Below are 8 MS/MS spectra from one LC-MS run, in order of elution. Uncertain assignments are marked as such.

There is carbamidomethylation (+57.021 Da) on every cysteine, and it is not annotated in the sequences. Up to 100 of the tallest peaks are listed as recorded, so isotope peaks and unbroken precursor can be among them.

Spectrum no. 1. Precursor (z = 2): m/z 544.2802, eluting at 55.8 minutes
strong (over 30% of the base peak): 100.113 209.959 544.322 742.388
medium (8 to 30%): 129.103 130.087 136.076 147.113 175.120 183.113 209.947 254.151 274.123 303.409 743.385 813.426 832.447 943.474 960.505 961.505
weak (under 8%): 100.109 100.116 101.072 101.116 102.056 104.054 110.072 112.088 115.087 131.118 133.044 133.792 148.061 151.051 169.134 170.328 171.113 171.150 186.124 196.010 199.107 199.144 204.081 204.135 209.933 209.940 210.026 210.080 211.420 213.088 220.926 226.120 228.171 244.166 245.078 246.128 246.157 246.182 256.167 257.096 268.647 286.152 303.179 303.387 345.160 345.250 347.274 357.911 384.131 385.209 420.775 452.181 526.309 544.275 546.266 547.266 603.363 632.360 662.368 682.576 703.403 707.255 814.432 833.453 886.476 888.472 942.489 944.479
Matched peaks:
175.120,y1+
303.179,y2+
546.266,y5+
742.388,y7+
813.426,y8+
274.123,b2+
345.160,b3+
286.152,y2-NH3+
246.128,a2+
101.072,imm(Q)
102.056,imm(E)
112.088,imm(R-NH3)
133.044,imm(C(cam))
547.266,y5+ 13C
743.385,y7+ 13C
814.432,y8+ 13C
Rank 1: ICAPVGGEQR as its M+1 isotope
How sure: 0.90
Bonds covered: 5 of 9
Stretches of unproven order: I1-C2, P4-V5, G6-E8

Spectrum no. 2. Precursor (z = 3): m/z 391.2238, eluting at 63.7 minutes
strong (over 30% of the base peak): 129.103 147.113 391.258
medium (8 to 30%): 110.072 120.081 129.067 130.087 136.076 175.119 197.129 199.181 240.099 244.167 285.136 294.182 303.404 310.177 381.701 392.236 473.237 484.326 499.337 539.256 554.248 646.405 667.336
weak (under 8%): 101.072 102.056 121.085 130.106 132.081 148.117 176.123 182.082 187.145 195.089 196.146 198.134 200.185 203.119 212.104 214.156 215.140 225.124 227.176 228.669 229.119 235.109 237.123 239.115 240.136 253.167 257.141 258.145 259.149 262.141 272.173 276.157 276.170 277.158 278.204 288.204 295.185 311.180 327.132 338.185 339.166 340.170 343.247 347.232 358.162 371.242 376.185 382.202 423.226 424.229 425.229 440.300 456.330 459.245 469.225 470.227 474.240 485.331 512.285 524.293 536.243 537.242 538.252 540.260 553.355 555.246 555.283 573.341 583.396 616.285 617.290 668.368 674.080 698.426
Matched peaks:
147.113,y1+
262.141,y2+
376.185,y3+
473.237,y4+
237.123,y4++
371.242,b3+
484.326,b4+
583.396,b5+
698.426,b6+
129.103,y1-H2O+
130.087,y1-NH3+
253.167,b2-NH3+
343.247,a3+
456.330,a4+
327.132,internal DPN
130.106,y1-H2O+ 13C
148.117,y1+ 13C
474.240,y4+ 13C
485.331,b4+ 13C
Rank 1: LRTLVDPNDK as its M+1 isotope
How sure: 0.99
Bonds covered: 7 of 9
Stretches of unproven order: L1-T3

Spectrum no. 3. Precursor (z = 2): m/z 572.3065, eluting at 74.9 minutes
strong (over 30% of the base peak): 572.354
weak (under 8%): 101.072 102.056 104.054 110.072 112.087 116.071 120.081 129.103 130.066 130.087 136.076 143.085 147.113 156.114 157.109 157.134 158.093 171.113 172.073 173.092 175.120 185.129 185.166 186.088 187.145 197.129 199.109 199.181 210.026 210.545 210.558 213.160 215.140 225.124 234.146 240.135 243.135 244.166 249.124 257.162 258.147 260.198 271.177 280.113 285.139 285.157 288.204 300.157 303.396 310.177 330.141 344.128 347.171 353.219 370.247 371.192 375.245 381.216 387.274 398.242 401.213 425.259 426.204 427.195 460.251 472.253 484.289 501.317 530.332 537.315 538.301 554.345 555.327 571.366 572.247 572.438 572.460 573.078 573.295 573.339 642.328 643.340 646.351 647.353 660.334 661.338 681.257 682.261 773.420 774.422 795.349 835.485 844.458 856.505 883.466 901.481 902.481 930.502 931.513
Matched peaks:
147.113,y1+
234.146,y2+
472.253,y4+
660.334,y6+
773.420,y7+
844.458,y8+
901.481,y9+
243.135,b2+
300.157,b3+
371.192,b4+
129.103,y1-H2O+
130.087,y1-NH3+
642.328,y6-H2O+
883.466,y9-H2O+
225.124,b2-H2O+
102.056,a1+
215.140,a2+
427.195,internal STTH
110.072,imm(H)
661.338,y6+ 13C
774.422,y7+ 13C
902.481,y9+ 13C
Rank 1: (fo)-TLGALSTTHSK
How sure: 0.85
Bonds covered: 7 of 10
Stretches of unproven order: T1-L2, S6-T7, T8-H9

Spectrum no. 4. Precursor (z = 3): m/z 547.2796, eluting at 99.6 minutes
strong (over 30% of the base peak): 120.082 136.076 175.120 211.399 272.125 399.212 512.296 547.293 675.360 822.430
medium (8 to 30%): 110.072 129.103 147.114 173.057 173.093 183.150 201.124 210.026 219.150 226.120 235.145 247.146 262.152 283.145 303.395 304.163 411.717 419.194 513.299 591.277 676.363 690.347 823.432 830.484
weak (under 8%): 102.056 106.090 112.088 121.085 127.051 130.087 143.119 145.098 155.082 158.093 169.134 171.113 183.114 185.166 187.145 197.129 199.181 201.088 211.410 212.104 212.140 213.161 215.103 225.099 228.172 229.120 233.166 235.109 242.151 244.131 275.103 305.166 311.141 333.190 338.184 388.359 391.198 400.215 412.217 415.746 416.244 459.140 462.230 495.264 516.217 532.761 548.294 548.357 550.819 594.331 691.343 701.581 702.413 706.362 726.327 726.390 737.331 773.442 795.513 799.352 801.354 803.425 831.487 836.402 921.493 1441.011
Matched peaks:
175.120,y1+
333.190,y3+
462.230,y4+
591.277,y5+
690.347,y6+
803.425,y7+
737.331,b6+
836.402,b7+
158.093,y1-NH3+
102.056,imm(E)
112.088,imm(R-NH3)
136.076,imm(Y)
Rank 1: KCDGYLVIVEEGTR as its M+1 isotope
How sure: 0.90
Bonds covered: 7 of 13
Stretches of unproven order: K1-L6, G12-T13

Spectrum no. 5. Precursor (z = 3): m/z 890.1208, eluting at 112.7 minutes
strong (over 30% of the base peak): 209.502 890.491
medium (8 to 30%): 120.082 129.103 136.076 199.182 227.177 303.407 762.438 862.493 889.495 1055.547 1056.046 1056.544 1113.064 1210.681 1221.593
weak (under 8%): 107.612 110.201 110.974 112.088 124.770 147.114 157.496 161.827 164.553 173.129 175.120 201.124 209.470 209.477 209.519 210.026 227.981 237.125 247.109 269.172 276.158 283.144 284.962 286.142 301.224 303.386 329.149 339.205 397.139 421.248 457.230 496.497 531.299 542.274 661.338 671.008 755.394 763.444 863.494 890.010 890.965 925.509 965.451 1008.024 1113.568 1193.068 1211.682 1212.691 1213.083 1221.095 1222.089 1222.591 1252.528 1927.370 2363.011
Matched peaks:
175.120,y1+
755.394,y14++
1055.547,y20++
1113.064,y21++
1193.068,y22++
1221.593,y23++
227.177,b2+
1213.083,y23-NH3++
199.182,a2+
112.088,imm(R-NH3)
136.076,imm(Y)
1056.046,y20++ 13C
1056.544,y20++ 13C2
1113.568,y21++ 13C
1222.089,y23++ 13C
1222.591,y23++ 13C2
Rank 1: ILGCN(deam)PSAMTLQGTNTYLLGSGSRR
How sure: 0.50
Could also be: ILGCNPSAMTLQGTNTYLLGSGSRR as its M+1 isotope (0.35)

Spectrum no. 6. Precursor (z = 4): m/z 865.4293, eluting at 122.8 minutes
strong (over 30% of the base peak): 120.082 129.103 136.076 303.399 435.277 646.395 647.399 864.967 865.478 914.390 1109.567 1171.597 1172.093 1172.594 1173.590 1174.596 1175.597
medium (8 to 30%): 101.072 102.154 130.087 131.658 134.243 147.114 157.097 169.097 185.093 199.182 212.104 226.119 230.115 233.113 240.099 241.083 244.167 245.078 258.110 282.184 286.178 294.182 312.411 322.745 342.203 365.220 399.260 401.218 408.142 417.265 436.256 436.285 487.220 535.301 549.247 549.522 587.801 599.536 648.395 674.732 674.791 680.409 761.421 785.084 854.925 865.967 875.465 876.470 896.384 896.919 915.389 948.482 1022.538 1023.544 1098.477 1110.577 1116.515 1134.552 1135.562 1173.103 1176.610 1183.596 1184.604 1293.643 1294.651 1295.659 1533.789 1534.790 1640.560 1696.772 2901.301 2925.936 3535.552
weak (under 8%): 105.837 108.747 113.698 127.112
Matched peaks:
147.114,y1+
294.182,y2+
365.220,y3+
436.256,y4+
646.395,y6+
761.421,y7+
875.465,y8+
1022.538,y9+
1109.567,y10+
1533.789,y14+
1171.597,y22++
258.110,b2+
129.103,y1-H2O+
130.087,y1-NH3+
240.099,b2-H2O+
241.083,b2-NH3+
914.390,b8-NH3+
1098.477,b10-NH3+
549.247,b10-H2O++
1116.515,b21-NH3++
101.072,a1+
230.115,a2+
226.119,internal PAG
282.184,internal PIA
120.082,imm(F)
647.399,y6+ 13C
876.470,y8+ 13C
915.389,b8-NH3+ 13C
1023.544,y9+ 13C
1110.577,y10+ 13C
1172.093,y22++ 13C
1172.594,y22++ 13C2
1173.103,y22++ 13C3
1534.790,y14+ 13C
Rank 1: QESSQEKNPSPAGSPQRDPLDVSFNDPIAAFK as its M+2 isotope
How sure: 0.90
Bonds covered: 12 of 31
Stretches of unproven order: Q1-E2, S3-S10, P11-D18, P19-V22, P27-I28

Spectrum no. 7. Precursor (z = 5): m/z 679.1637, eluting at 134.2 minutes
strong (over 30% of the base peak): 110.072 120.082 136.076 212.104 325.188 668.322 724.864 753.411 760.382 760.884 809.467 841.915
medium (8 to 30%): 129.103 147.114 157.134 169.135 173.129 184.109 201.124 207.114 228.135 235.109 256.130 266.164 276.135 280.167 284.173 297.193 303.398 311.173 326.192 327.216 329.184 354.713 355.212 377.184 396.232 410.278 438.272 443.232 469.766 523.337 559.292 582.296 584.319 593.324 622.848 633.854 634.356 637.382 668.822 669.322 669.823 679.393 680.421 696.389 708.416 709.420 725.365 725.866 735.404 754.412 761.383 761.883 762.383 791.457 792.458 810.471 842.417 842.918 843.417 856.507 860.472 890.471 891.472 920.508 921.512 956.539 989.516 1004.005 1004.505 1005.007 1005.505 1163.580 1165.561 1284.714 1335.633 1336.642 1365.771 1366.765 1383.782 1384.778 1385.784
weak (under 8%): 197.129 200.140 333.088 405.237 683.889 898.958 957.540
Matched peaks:
147.114,y1+
284.173,y2+
355.212,y3+
696.389,y6+
753.411,y7+
890.471,y8+
1163.580,y10+
582.296,y10++
1335.633,y12+
668.322,y12++
724.864,y13++
760.382,y14++
841.915,y15++
1004.005,y18++
989.516,y27+++
327.216,b3+
523.337,b5+
637.382,b6+
708.416,b7+
354.713,b7++
809.467,b8+
405.237,b8++
956.539,b9+
593.324,b11++
1284.714,b12+
1383.782,b13+
129.103,y1-H2O+
266.164,y2-H2O+
791.457,b8-H2O+
396.232,b8-H2O++
469.766,b9-H2O++
584.319,b11-H2O++
633.854,b12-H2O++
1365.771,b13-H2O+
680.421,a7+
169.135,internal PV-CO
173.129,internal TV-CO
184.109,internal PN-CO
197.129,internal PV
200.140,internal NI-CO
201.124,internal TV
207.114,internal YA-CO
212.104,internal PN
228.135,internal NI
235.109,internal YA
276.135,internal FQ
311.173,internal PVN
325.188,internal PNI
329.184,internal QTV
333.088,internal GDC
377.184,internal TFQ
559.292,internal PNIYA
110.072,imm(H)
120.082,imm(F)
136.076,imm(Y)
326.192,internal PNI 13C
634.356,b12-H2O++ 13C
668.822,y12++ 13C
669.322,y12++ 13C2
669.823,y12++ 13C3
709.420,b7+ 13C
725.365,y13++ 13C
725.866,y13++ 13C2
754.412,y7+ 13C
760.884,y14++ 13C
761.383,y14++ 13C2
761.883,y14++ 13C3
792.458,b8-H2O+ 13C
810.471,b8+ 13C
842.417,y15++ 13C
842.918,y15++ 13C2
843.417,y15++ 13C3
891.472,y8+ 13C
957.540,b9+ 13C
1004.505,y18++ 13C
1005.007,y18++ 13C2
1005.505,y18++ 13C3
1336.642,y12+ 13C
1366.765,b13-H2O+ 13C
1384.778,b13+ 13C
1385.784,b13+ 13C2
Rank 1: GRIPVNATFQTVVPNIYAIGDCIHGPMLAHK as its M+2 isotope
How sure: 0.99
Bonds covered: 21 of 30
Stretches of unproven order: G1-I3, Q10-T11, P14-I16, G20-D21, C22-I23, P26-L28

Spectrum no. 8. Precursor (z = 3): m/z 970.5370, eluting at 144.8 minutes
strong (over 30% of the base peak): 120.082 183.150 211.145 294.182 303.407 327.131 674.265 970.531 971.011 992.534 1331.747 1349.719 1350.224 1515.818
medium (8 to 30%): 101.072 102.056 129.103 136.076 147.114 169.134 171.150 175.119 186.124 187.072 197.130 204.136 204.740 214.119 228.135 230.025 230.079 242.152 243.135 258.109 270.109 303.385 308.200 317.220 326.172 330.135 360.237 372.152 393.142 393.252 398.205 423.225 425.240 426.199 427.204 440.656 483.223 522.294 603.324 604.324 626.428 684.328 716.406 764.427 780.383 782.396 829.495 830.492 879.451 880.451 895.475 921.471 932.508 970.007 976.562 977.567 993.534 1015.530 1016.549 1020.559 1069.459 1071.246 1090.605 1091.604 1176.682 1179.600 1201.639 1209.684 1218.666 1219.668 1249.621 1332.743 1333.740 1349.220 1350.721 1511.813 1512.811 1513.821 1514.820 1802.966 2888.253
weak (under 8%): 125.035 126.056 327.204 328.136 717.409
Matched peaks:
147.114,y1+
360.237,y3+
603.324,y5+
716.406,y6+
829.495,y7+
976.562,y8+
1090.605,y9+
1218.666,y10+
1331.747,y11+
211.145,b2+
308.200,b3+
764.427,b7+
992.534,b9+
129.103,y1-H2O+
1201.639,y10-NH3+
183.150,a2+
258.109,internal GEA
294.182,internal PPV
326.172,internal PVE
327.204,internal NVL
372.152,internal GEAN
423.225,internal PPVE
425.240,internal PVEV
522.294,internal PPVEV
101.072,imm(Q)
102.056,imm(E)
120.082,imm(F)
604.324,y5+ 13C
717.409,y6+ 13C
830.492,y7+ 13C
977.567,y8+ 13C
993.534,b9+ 13C
1091.604,y9+ 13C
1219.668,y10+ 13C
1332.743,y11+ 13C
1333.740,y11+ 13C2
Rank 1: LPPVEVEEVLGEANVLQNFLINEGRK as its M+3 isotope
How sure: 0.50
Could also be: LPPVEVEEVLGEAN(deam)VLQNFLINEGRK as its M+2 isotope (0.50)

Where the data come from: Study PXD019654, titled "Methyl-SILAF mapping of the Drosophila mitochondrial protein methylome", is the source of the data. Biological source: Drosophila melanogaster. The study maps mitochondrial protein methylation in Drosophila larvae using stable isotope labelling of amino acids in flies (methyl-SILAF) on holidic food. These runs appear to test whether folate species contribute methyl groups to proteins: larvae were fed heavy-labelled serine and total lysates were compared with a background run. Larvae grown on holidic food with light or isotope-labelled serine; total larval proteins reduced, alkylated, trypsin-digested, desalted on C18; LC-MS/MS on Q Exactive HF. The peptides result from digestion with trypsin. Fragmentation technique: HCD.